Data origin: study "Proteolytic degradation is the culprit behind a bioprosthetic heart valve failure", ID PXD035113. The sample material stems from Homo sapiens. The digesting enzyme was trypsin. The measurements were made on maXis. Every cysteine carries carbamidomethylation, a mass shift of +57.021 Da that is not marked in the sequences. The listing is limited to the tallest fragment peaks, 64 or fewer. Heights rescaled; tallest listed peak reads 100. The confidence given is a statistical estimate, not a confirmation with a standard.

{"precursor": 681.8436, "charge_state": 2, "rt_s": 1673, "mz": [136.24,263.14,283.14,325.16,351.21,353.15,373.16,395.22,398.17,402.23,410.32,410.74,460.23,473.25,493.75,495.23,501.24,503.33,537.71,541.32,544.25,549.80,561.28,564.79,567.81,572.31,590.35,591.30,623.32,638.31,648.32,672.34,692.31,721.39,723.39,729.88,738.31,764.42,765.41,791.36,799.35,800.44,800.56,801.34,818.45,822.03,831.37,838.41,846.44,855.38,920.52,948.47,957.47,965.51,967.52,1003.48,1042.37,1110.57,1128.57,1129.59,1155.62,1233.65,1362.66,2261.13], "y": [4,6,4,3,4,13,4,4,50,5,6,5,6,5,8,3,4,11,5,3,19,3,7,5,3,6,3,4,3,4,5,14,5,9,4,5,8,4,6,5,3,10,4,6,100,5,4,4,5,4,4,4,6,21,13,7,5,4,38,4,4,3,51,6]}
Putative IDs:
  SFYFPMSIDKK - high, 99%
Modifications: none; Mass error: +2.7 ppm; Matched intensity: 41%; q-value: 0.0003; Protein: Coagulation factor XIII B chain (F13B, P05160); Taxon: Homo sapiens; Observed mass: 1361.673 Da; Stretches of unproven order: S1-F2, S7-K11
What each peak is:
ion	m/z
y5	590.35
y6	721.39
y7	818.45
y8	965.51
y9	1128.57
y9 2+	564.79
b3	398.17
y9-H2O	1110.57
PMSIDK internal	672.34